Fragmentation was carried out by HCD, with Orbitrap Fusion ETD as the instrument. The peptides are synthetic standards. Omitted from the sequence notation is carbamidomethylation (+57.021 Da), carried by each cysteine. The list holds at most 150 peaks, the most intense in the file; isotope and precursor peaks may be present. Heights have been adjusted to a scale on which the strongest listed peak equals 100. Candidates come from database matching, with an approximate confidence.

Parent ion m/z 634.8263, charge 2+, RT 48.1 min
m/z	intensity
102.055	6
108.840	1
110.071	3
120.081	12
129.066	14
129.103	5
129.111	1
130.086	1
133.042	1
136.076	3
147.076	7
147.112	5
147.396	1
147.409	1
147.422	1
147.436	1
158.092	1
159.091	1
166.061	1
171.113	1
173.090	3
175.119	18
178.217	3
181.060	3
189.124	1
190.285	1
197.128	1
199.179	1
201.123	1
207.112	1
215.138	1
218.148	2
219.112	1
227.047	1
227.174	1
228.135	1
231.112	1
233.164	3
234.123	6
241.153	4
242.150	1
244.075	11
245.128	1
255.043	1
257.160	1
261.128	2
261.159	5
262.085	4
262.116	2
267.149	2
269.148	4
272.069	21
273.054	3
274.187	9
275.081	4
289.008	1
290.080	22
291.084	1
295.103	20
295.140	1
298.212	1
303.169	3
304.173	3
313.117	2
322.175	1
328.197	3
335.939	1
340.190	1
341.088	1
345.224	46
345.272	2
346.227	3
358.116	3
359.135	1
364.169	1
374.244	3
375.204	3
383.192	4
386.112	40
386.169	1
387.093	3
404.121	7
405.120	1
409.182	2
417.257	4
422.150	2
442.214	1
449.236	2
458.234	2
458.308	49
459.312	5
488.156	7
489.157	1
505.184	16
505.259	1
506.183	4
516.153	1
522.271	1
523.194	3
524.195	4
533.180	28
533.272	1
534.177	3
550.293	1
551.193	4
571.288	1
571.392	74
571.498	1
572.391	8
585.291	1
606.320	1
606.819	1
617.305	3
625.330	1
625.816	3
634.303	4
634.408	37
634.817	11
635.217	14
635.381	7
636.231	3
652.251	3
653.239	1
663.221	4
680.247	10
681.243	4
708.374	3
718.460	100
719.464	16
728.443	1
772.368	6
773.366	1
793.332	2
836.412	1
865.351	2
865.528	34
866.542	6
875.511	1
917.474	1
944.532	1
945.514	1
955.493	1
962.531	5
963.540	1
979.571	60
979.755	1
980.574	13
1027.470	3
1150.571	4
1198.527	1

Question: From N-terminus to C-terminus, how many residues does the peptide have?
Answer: Residue count: 10.

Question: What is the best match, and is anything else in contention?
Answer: ECNFFLIAVR
Certainty: secure

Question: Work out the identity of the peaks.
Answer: 718.46 y6, 571.39 y5, 979.57 y8, 458.31 y4, 345.22 y3, 386.11 b3-H2O, 865.53 y7, 533.18 b4-H2O, 290.08 b2, 272.07 b2-H2O, 175.12 y1, 719.46 y6 iso1, 980.57 y8 iso1, 120.08 Imm-F, 634.82 precursor^2, 680.25 b5-H2O, 274.19 y2, 572.39 y5 iso1, 404.12 b3, 102.06 a1, 234.12 int. NF-CO, 866.54 y7 iso1, 261.16 int. FL, 459.31 y4 iso1, 262.09 a2, 551.19 b4, 275.08 int. CN, 681.24 b5-H2O iso1, 328.20 y3-NH3, 625.82 precursor-H2O^2, 233.16 int. FL-CO, 346.23 y3 iso1, 374.24 int. FLI, 534.18 b4-H2O iso1, 523.19 a4, 387.09 b3-NH3, 262.12 int. NF, 409.18 int. NFF, 793.33 b6-H2O, 422.15 int. CNF, 267.15 int. FF-CO, 298.21 int. LIA, 522.27 int. NFFL, 199.18 int. LI-CO, 133.04 Imm-C(cam), 291.08 b2 iso1, 295.14 int. FF, 257.16 y2-NH3, 405.12 b3 iso1, 158.09 y1-NH3, 171.11 int. AV, 129.11 Imm-R, 227.17 int. LI